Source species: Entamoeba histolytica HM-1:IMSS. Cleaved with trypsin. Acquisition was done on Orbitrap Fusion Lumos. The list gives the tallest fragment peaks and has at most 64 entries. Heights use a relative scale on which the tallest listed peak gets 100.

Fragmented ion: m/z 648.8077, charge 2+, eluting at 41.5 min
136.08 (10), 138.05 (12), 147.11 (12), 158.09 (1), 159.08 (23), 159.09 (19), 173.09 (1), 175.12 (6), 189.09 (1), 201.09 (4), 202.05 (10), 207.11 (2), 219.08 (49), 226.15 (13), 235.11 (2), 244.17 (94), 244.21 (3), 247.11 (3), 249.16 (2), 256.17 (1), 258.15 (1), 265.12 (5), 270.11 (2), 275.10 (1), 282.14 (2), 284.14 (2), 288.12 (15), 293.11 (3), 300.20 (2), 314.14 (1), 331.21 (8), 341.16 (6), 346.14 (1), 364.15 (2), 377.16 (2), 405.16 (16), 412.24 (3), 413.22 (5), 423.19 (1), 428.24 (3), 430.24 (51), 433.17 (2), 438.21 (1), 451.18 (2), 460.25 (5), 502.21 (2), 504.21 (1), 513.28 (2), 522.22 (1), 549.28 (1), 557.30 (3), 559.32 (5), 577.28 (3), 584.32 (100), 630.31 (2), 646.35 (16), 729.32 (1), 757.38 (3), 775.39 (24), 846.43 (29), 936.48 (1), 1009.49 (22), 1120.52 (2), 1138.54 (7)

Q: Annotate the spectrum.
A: 175.12 (y1); 331.21 (y3); 460.25 (y4); 559.32 (y5); 646.35 (y6); 775.39 (y7); 846.43 (y8); 1009.49 (y9); 1138.54 (y10); 159.08 (b2); 288.12 (b3); 451.18 (b4); 522.22 (b5); 158.09 (y1-NH3); 757.38 (y7-H2O); 1120.52 (y10-H2O); 270.11 (b3-H2O); 433.17 (b4-H2O); 504.21 (b5-H2O); 423.19 (a4); 346.14 (AEY-H2O internal); 364.15 (AEY internal); 136.08 (imm(Y))

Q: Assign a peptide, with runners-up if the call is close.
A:
1) SAEYAESVEGVR (0.99)

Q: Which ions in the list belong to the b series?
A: b2, b3, b4 and b5.

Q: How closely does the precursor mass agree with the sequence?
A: Calc. m/z 648.8070, error +1.1 ppm.